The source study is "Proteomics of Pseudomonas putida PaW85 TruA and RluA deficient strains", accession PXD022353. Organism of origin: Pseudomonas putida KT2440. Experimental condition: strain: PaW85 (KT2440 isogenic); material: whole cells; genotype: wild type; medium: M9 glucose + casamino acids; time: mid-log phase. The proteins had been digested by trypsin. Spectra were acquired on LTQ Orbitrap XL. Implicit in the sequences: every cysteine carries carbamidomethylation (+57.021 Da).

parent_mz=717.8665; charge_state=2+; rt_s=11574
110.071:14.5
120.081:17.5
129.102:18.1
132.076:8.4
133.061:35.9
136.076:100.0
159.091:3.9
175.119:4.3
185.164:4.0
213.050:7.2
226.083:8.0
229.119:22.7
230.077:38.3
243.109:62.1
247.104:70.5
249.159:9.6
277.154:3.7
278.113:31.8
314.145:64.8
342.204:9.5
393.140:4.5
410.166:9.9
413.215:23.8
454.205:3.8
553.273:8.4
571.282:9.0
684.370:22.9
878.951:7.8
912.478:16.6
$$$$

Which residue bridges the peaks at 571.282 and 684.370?
The gap amounts to 113.088; the matching residue is leucine or isoleucine (L/I) at residue mass 113.084.

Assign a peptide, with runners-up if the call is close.
NQAVSAIIDLYNN [high, 99%]

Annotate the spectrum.
y1 = 133.06, y2 = 247.10, y3 = 410.17, b2 = 243.11, b3 = 314.15, b4 = 413.22, b6 = 571.28, b7 = 684.37, b9 = 912.48, y2-NH3 = 230.08, y3-NH3 = 393.14, b2-NH3 = 226.08, b6-H2O = 553.27, internal ID = 229.12, internal LY-CO = 249.16, internal LY = 277.15, internal YN = 278.11, internal IID = 342.20, imm(Y) = 136.08

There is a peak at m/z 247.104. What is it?
The identity of the m/z 247.104 peak is y2: the last 2 residues (NN), charge 1+.